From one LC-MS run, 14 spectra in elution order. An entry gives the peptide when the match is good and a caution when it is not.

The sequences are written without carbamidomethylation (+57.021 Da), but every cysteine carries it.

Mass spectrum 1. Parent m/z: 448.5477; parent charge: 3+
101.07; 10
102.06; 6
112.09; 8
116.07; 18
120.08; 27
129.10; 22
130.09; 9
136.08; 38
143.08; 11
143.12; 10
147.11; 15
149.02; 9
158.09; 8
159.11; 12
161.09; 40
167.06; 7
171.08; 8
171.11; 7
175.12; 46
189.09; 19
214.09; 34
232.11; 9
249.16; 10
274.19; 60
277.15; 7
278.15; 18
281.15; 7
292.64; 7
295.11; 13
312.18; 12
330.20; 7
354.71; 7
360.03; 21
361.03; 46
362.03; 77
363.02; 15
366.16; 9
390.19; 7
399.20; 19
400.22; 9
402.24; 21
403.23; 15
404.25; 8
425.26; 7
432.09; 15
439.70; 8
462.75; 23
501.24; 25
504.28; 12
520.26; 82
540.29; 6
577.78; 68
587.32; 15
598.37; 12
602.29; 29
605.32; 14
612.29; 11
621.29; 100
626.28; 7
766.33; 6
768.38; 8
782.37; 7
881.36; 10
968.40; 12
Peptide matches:
#1 TSDDRYTTEVR isolated at M+1 | confident
Theoretical neutral mass: 1341.6161 Da
From protein: PrpF protein (Mp_3g18680, A0AAF6B2A2)
Location: 151-161
Protein's organism: Marchantia polymorpha
Order not shown by the fragments: R5-Y6
Annotation: 102.06 imm(E), 112.09 imm(R-NH3), 136.08 imm(Y), 158.09 y1-NH3, 161.09 a2, 171.08 b2-H2O, 175.12 y1, 189.09 b2, 274.19 y2, 403.23 y3, 462.75 y7++, 504.28 y4, 520.26 y8++, 577.78 y9++, 587.32 y5-H2O, 605.32 y5, 612.29 y10-H2O++, 621.29 y10++

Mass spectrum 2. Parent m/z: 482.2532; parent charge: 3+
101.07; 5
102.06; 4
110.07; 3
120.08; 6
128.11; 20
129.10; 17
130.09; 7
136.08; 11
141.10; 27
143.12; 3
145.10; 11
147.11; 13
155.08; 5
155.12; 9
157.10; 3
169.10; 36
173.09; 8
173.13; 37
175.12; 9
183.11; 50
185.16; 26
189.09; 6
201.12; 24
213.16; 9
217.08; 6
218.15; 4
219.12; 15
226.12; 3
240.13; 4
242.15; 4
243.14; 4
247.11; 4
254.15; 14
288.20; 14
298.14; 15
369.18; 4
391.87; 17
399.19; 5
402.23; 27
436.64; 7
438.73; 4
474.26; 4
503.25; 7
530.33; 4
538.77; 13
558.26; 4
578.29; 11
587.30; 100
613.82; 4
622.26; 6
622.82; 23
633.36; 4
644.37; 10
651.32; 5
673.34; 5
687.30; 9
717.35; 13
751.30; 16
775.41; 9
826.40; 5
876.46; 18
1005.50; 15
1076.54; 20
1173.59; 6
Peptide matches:
#1 VTAPAETMNKPSAK | confident
Theoretical neutral mass: 1443.7392 Da
From protein: NADPH-protochlorophyllide oxidoreductase (AXG93_3825s1070, A0A176W842)
Location: 71-84
Protein's organism: Marchantia polymorpha
Order not shown by the fragments: P11-S12
Annotation: 102.06 imm(E), 129.10 y1-H2O, 130.09 y1-NH3, 141.10 AP-CO internal, 145.10 TA-CO internal, 147.11 y1, 155.08 TA-H2O internal, 169.10 AP internal, 173.09 TA internal, 173.13 a2, 183.11 b2-H2O, 201.12 b2, 218.15 y2, 240.13 APA internal, 243.14 NK internal, 254.15 b3-H2O, 298.14 PAE internal, 369.18 APAE internal, 391.87 y11+++, 399.19 PAET internal, 402.23 y4, 438.73 y8++, 503.25 y9++, 530.33 y5, 538.77 y10++, 578.29 y11-H2O++, 587.30 y11++, 613.82 y12-H2O++, 622.82 y12++, 644.37 y6, 673.34 y13++, 775.41 y7, 876.46 y8, 1005.50 y9, 1076.54 y10, 1173.59 y11

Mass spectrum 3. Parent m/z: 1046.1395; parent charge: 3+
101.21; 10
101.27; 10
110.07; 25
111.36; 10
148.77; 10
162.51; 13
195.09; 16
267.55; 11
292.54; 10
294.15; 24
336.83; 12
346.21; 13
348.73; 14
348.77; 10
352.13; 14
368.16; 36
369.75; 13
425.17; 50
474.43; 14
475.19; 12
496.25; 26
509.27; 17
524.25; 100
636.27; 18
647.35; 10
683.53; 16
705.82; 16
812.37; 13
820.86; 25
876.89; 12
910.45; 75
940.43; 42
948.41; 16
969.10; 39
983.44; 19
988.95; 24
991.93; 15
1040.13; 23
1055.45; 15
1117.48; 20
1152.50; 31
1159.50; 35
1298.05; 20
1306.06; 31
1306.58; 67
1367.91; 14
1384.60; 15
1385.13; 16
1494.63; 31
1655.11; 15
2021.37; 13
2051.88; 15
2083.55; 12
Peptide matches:
#1 TEHGVPSQDAHPQQQPSASPN[Deamidated]GASTDYAQK isolated at M+2 | fairly confident
Theoretical neutral mass: 3133.3973 Da
From protein: J domain-containing protein (AXG93_684s1160, A0A176W703)
Location: 326-355
Protein's organism: Marchantia polymorpha
Order not shown by the fragments: T1-H3, P6-H11, P12-Q13, P16-A18, G22-A23, S24-D26, A28-Q29
Annotation: 110.07 imm(H), 195.09 HG internal, 294.15 HGV internal, 346.21 y3, 368.16 b3, 425.17 b4, 496.25 a5, 509.27 y4, 524.25 b5, 812.37 y7, 820.86 b15++, 940.43 y9, 948.41 b18++, 983.44 b19-NH3++, 991.93 b19++, 1055.45 y10, 1117.48 b22-H2O++, 1152.50 y11, 1159.50 b11, 1306.06 y25++, 1384.60 b13, 1494.63 b29++

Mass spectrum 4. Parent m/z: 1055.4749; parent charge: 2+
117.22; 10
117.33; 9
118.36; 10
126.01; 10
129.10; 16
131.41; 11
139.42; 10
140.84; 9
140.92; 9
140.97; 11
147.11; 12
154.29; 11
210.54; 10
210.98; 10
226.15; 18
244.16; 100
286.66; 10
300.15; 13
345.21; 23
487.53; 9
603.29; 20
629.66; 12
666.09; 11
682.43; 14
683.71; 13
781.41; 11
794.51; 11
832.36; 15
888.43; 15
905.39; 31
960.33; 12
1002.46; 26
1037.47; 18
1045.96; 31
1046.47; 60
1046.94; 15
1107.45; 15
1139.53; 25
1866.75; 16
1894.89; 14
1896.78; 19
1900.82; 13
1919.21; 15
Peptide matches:
#1 IGEFGSDTYHNGLDEETPK isolated at M+1 | fairly confident
Theoretical neutral mass: 2107.9334 Da
From protein: protein-histidine N-methyltransferase (Mp_7g19620, A0AAF6C1H8)
Location: 605-623
Protein's organism: Marchantia polymorpha
Order not shown by the fragments: I1-E3, F4-Y9, G12-D14
Annotation: 129.10 y1-H2O, 147.11 y1, 226.15 y2-H2O, 244.16 y2, 300.15 b3, 345.21 y3, 603.29 y5, 888.43 y8, 905.39 y16++, 1002.46 y9, 1045.96 p-H2O++, 1046.47 p-NH3++, 1139.53 y10

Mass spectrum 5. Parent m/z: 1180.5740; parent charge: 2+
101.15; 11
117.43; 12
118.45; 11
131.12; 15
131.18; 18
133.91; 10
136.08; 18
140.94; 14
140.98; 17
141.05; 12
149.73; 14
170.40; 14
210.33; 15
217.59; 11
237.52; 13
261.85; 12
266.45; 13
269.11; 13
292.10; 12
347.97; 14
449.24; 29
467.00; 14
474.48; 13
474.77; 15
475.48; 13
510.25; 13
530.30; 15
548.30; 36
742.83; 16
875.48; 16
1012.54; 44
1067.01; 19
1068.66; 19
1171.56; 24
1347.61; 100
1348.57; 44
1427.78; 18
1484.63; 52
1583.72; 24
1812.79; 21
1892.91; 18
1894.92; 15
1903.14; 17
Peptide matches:
#1 LTYAVVEVHPNAATGDEASESAK isolated at M+1 | tentative
Annotation: 136.08 imm(Y), 449.24 b4, 530.30 b5-H2O, 548.30 b5, 742.83 y15++, 875.48 b8, 1012.54 b9, 1171.56 p-NH3++, 1583.72 y16

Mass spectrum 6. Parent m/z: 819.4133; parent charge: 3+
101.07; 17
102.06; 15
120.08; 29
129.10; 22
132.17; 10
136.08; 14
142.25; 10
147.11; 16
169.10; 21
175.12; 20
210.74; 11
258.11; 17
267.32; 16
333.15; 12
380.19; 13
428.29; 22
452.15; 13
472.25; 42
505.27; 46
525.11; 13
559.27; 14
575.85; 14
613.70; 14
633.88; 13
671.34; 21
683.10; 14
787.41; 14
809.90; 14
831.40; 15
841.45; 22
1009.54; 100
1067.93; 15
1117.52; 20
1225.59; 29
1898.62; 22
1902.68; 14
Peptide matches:
#1 AGFKDGPASSAQLSEPAGLAQGPNGK isolated at M+1 | fairly confident
Theoretical neutral mass: 2454.2139 Da
Order not shown by the fragments: A1-S9, S10-Q12, S14-E15, P16-A17, G18-L19, A20-Q21, G22-G25
Annotation: 101.07 a2, 102.06 imm(E), 120.08 imm(F), 129.10 y1-H2O, 147.11 y1, 169.10 PA internal, 472.25 y5, 505.27 y11++, 559.27 b12++, 671.34 y7, 831.40 b9, 841.45 y9, 1009.54 y11, 1117.52 b12, 1225.59 y13

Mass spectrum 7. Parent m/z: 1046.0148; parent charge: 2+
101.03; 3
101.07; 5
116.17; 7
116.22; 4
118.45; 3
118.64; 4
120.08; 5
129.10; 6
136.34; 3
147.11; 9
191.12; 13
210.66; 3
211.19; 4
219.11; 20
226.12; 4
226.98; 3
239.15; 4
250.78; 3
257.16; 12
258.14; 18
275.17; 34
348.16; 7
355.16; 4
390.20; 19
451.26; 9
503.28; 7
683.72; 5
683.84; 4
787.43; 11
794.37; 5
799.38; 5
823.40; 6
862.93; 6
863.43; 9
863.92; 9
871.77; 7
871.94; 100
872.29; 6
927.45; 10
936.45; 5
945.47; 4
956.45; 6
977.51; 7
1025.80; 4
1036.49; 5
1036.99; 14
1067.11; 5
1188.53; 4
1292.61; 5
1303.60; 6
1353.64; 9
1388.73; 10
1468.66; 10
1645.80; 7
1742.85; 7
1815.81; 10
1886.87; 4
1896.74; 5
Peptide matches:
#1 AFEPPQKFDQDGNLIDQK isolated at M+1 | confident
Theoretical neutral mass: 2089.0116 Da
From protein: NAD(P)H dehydrogenase (quinone) (Mp_5g24370, A0AAF6BLT0)
Location: 253-270
Protein's organism: Marchantia polymorpha
Order not shown by the fragments: A1-F2, P5-K7, D9-D11, G12-L14
Annotation: 101.07 imm(Q), 120.08 imm(F), 129.10 y1-H2O, 147.11 y1, 191.12 a2, 219.11 b2, 226.12 PQ internal, 257.16 y2-H2O, 258.14 y2-NH3, 275.17 y2, 348.16 b3, 390.20 y3, 451.26 PPQK internal, 503.28 y4, 787.43 y7, 794.37 b14++, 823.40 y14++, 862.93 y15-H2O++, 863.43 y15-NH3++, 871.94 y15++, 927.45 y16-H2O++, 936.45 y16++, 945.47 b8, 1036.49 p-H2O++, 1036.99 p-NH3++, 1292.61 y11, 1303.60 b11, 1645.80 y14, 1742.85 y15

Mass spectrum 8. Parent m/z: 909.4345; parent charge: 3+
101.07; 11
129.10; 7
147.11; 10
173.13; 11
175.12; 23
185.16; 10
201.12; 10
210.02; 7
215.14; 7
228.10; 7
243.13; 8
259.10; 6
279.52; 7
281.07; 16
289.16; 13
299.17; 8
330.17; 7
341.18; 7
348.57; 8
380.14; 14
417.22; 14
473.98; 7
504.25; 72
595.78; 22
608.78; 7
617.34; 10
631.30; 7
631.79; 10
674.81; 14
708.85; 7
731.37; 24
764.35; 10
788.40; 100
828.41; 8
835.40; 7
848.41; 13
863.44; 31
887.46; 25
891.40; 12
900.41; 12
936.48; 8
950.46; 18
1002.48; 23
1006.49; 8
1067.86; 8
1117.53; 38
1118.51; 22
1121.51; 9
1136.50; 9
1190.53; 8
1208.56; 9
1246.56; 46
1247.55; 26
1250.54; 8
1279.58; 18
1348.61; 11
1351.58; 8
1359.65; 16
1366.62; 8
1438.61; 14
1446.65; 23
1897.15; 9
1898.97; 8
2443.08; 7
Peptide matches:
#1 GLQVHDNVSGNSASLEDDVGNISQNR isolated at M+1 | confident
Theoretical neutral mass: 2724.2699 Da
From protein: RING-type E3 ubiquitin transferase (AXG93_773s1470, A0A176W9Z3)
Location: 275-300
Protein's organism: Marchantia polymorpha
Order not shown by the fragments: G1-Q3, V4-N7, G10-N11
Annotation: 101.07 imm(Q), 173.13 SL-CO internal, 175.12 y1, 201.12 SL internal, 215.14 LE-CO internal, 243.13 LE internal, 259.10 SGN internal, 289.16 y2, 299.17 b3, 417.22 y3, 504.25 y4, 595.78 b12-H2O++, 617.34 y5, 631.30 b13-H2O++, 631.79 b13-NH3++, 674.81 b14-H2O++, 731.37 y6, 764.35 b7, 788.40 y7, 863.44 b8, 887.46 y8, 950.46 b9, 1002.48 y9, 1117.53 y10, 1121.51 b11, 1190.53 b12-H2O, 1208.56 b12, 1246.56 y11, 1279.58 b13, 1348.61 b14-H2O, 1359.65 y12, 1366.62 b14, 1446.65 y13

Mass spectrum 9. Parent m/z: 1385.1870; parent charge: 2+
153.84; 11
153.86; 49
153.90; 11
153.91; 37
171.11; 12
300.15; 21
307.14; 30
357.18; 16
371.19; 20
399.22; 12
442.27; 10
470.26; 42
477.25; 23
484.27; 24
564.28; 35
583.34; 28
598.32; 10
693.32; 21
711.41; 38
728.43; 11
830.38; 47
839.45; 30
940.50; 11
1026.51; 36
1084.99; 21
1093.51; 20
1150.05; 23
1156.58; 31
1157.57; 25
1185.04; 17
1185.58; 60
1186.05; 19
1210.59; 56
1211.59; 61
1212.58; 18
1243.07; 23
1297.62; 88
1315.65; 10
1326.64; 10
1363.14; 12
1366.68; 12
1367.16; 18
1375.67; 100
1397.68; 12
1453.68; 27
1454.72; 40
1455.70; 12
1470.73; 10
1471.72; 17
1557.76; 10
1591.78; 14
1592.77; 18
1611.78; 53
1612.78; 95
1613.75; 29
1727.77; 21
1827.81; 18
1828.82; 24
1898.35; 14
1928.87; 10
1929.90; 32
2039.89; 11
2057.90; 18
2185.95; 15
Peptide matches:
#1 VALDALQQTTDGTGVSPSPVHESGLCK isolated at M+2 | fairly confident
Theoretical neutral mass: 2766.3494 Da
From protein: DRBM domain-containing protein (AXG93_3756s1210, A0A176VI63)
Location: 109-135
Protein's organism: Marchantia polymorpha
Order not shown by the fragments: V1-A2, L3-D4, T10-D11, G12-T13, G14-V15, P17-S18, P19-V20, G24-L25, C26-K27
Annotation: 171.11 b2, 300.15 ALD internal, 307.14 y2, 371.19 ALDA internal, 399.22 b4, 442.27 a5, 470.26 b5, 477.25 y4, 564.28 y5, 583.34 b6, 693.32 y6, 711.41 b7, 830.38 y7, 839.45 b8, 940.50 b9, 1026.51 y9, 1156.58 b11, 1210.59 y11, 1211.59 y11 iso1, 1297.62 y12, 1375.67 p-NH3++, 1453.68 y14, 1470.73 b15, 1471.72 b15 iso1, 1557.76 b16, 1611.78 y16, 1612.78 y16 iso1, 1928.87 y19

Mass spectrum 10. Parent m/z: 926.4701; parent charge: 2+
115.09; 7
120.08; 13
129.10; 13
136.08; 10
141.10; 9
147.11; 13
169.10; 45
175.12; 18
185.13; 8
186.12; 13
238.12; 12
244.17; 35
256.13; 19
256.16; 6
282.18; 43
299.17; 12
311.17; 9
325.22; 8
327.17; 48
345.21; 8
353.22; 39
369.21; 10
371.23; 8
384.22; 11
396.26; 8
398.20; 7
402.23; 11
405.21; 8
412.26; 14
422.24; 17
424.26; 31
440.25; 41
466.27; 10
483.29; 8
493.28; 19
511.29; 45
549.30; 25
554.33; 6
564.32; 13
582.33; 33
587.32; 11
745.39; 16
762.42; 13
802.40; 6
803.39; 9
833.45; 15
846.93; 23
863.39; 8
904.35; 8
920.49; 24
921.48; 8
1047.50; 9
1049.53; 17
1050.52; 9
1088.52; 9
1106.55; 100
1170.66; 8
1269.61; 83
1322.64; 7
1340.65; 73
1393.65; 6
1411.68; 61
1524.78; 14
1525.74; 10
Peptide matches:
#1 ASPALAAYGESANVFGTPK isolated at M+1 | confident
Theoretical neutral mass: 1849.9210 Da
Order not shown by the fragments: A1-S2, N13-V14
Annotation: 120.08 imm(F), 129.10 y1-H2O, 136.08 imm(Y), 141.10 PA-CO internal, 147.11 y1, 169.10 PA internal, 185.13 AL internal, 238.12 b3-H2O, 244.17 y2, 256.13 b3, 256.16 ALA internal, 282.18 PAL internal, 299.17 a4, 327.17 b4, 345.21 y3, 353.22 PALA internal, 369.21 SPAL internal, 384.22 y4-H2O, 402.23 y4, 405.21 VFGT internal, 412.26 a5, 422.24 b5-H2O, 424.26 PALAA internal, 440.25 b5, 483.29 a6, 493.28 b6-H2O, 511.29 b6, 549.30 y5, 554.33 a7, 564.32 b7-H2O, 582.33 b7, 587.32 PALAAY internal, 745.39 b8, 762.42 y7, 833.45 y8, 846.93 y17++, 920.49 y9, 1049.53 y10, 1106.55 y11, 1269.61 y12, 1322.64 y13-H2O, 1340.65 y13, 1411.68 y14, 1524.78 y15

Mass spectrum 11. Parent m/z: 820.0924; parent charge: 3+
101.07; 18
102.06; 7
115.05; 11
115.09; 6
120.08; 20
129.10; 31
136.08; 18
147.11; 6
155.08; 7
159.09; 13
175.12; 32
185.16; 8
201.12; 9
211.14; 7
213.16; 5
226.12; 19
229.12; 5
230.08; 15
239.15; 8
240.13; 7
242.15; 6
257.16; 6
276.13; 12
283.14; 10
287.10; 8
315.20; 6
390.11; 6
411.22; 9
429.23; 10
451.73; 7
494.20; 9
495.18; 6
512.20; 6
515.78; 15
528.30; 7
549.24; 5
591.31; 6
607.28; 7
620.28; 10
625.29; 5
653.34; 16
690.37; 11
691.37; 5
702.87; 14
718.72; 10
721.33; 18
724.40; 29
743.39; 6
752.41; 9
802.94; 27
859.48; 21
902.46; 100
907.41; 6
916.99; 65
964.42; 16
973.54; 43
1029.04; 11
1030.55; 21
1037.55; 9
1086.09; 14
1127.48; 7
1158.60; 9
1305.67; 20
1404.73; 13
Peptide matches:
#1 GGDGPQLDITVVFQKPDVTTVDR isolated at M+1 | confident
Theoretical neutral mass: 2456.2547 Da
From protein: Uncharacterized protein (AXG93_4343s1510, A0A176VVR0)
Location: 496-518
Protein's organism: Marchantia polymorpha
Order not shown by the fragments: P16-D17, T19-D22
Annotation: 101.07 imm(Q), 115.05 b2, 120.08 imm(F), 155.08 GP internal, 175.12 y1, 201.12 TV internal, 226.12 PQ internal, 229.12 LD internal, 230.08 b3, 242.15 QL internal, 257.16 QK internal, 276.13 FQ internal, 283.14 GPQ internal, 287.10 b4, 429.23 DITV internal, 451.73 y8++, 494.20 b6-H2O, 495.18 b6-NH3, 512.20 b6, 515.78 y9++, 591.31 y5, 607.28 b7-H2O, 625.29 b7, 653.34 y11++, 690.37 y6, 702.87 y12++, 743.39 y13-H2O++, 752.41 y13++, 802.94 y14++, 859.48 y15++, 902.46 y8, 916.99 y16++, 973.54 y17++, 1029.04 y18-NH3++, 1030.55 y9, 1037.55 y18++, 1086.09 y19++, 1158.60 y10, 1305.67 y11, 1404.73 y12

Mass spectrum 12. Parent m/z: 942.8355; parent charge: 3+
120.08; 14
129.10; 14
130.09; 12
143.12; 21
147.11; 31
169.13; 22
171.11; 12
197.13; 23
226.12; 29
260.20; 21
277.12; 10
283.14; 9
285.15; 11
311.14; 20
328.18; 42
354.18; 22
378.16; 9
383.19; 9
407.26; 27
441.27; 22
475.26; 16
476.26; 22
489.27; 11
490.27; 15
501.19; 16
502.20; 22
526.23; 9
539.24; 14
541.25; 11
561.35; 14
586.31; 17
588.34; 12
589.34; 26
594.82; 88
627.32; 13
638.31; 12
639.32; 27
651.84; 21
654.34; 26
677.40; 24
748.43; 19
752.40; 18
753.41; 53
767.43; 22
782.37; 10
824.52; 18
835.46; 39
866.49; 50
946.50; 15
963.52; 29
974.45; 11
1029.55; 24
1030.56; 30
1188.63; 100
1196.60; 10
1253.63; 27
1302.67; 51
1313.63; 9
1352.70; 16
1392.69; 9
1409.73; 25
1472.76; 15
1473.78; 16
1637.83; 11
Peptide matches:
#1 VPPSTSAIITNDGVGINPQQSAGNVFLK isolated at M+2 | confident
Theoretical neutral mass: 2823.4767 Da
From protein: Ubiquitin-fold modifier 1 (MARPO_0081s0039, A0A2R6WKE2)
Location: 44-71
Protein's organism: Marchantia polymorpha
Order not shown by the fragments: V1-P2, P3-I8, T10-D12, P18-Q19, G23-V25
Annotation: 120.08 imm(F), 129.10 y1-H2O, 130.09 y1-NH3, 143.12 GI-CO internal, 147.11 y1, 169.13 a2, 171.11 GI internal, 197.13 b2, 226.12 PQ internal, 260.20 y2, 285.15 GIN internal, 354.18 PQQ internal, 383.19 PPST internal, 407.26 y3, 586.31 y11-NH3++, 594.82 y11++, 651.84 y12++, 677.40 y6, 748.43 y7, 753.41 b8, 835.46 y8, 866.49 b9, 946.50 y9-NH3, 963.52 y9, 1188.63 y11, 1196.60 b12, 1253.63 b13, 1302.67 y12, 1352.70 b14, 1392.69 b15-NH3, 1409.73 b15

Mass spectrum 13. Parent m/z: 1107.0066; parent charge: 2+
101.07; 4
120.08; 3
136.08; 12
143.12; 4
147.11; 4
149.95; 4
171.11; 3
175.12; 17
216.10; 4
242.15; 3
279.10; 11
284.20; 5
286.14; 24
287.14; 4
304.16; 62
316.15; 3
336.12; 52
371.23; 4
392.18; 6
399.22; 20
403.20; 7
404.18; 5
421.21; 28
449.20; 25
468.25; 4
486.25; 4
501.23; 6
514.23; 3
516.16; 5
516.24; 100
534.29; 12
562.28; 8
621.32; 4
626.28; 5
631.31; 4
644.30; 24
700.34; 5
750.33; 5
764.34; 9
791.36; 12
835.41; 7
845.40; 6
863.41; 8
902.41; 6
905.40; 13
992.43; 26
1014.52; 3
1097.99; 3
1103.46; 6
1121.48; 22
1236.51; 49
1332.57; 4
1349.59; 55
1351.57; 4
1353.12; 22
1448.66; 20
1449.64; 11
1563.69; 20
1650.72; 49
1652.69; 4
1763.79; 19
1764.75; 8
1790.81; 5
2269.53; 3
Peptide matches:
#1 YDGLLSDVLDESNFQPDER isolated at M+1 | confident
Theoretical neutral mass: 2210.9968 Da
From protein: Uncharacterized protein (AXG93_3884s1330, A0A176W9H4)
Location: 110-128
Protein's organism: Marchantia polymorpha
Order not shown by the fragments: Y1-D2, P16-D17
Annotation: 101.07 imm(Q), 120.08 imm(F), 136.08 imm(Y), 143.12 GL-CO internal, 171.11 GL internal, 175.12 y1, 279.10 b2, 284.20 GLL internal, 286.14 DGL internal, 304.16 y2, 316.15 LSD internal, 336.12 b3, 371.23 GLLS internal, 399.22 DGLL internal, 421.21 a4, 449.20 b4, 516.24 y4, 534.29 a5, 562.28 b5, 626.28 y5-H2O, 631.31 b6-H2O, 644.30 y5, 764.34 b7, 791.36 y6, 835.41 a8, 845.40 b8-H2O, 863.41 b8, 905.40 y7, 992.43 y8, 1097.99 p-NH3++, 1103.46 y9-H2O, 1121.48 y9, 1236.51 y10, 1332.57 y11-NH3, 1349.59 y11, 1448.66 y12, 1563.69 y13, 1650.72 y14, 1763.79 y15

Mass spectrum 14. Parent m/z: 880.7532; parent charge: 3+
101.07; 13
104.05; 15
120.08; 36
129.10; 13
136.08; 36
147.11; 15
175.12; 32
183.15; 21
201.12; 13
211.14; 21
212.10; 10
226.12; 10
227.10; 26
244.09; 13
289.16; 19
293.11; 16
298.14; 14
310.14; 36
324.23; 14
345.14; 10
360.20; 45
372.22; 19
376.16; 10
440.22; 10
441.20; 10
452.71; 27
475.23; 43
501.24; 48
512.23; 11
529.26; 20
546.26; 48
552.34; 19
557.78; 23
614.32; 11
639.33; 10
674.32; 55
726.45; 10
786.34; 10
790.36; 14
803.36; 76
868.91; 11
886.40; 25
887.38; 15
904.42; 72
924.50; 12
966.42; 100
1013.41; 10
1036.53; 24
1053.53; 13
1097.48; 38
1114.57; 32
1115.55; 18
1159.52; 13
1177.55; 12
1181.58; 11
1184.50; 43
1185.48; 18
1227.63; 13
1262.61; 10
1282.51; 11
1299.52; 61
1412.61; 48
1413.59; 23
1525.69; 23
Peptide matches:
#1 QDTLAGGFNPLLLDSMYEQADANR isolated at M+1 | confident
Theoretical neutral mass: 2638.2333 Da
Order not shown by the fragments: Q1-D2, L4-A5, G6-F8, P10-L11
Annotation: 101.07 a1, 104.05 imm(M), 120.08 imm(F), 136.08 imm(Y), 175.12 y1, 183.15 PL-CO internal, 211.14 PL internal, 212.10 NP internal, 244.09 b2, 289.16 y2, 293.11 YE internal, 324.23 PLL internal, 345.14 b3, 360.20 y3, 376.16 GGFN internal, 440.22 b4-H2O, 441.20 b4-NH3, 475.23 y4, 512.23 b5-NH3, 529.26 b5, 546.26 y5, 552.34 PLLLD internal, 674.32 y6, 786.34 y7-NH3, 790.36 b8, 803.36 y7, 886.40 b9-H2O, 887.38 b9-NH3, 904.42 b9, 966.42 y8, 1097.48 y9, 1184.50 y10, 1227.63 b12, 1282.51 y11-NH3, 1299.52 y11, 1412.61 y12, 1525.69 y13

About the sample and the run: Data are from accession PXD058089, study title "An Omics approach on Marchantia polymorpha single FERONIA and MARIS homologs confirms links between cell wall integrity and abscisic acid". Derived from Marchantia polymorpha. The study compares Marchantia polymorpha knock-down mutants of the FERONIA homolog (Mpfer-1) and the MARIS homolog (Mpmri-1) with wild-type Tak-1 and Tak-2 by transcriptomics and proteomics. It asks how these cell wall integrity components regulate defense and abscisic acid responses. The sample: run type: fraction series; material: thallus with rhizoids; pooled conditions: Tak-1, Tak-2, Mpfer-1, Mpmri-1; extract: strong cation exchange fractionation; fraction: SCX fraction 6. Cleaved with trypsin. MS/MS on Q Exactive Plus, fragmentation by HCD.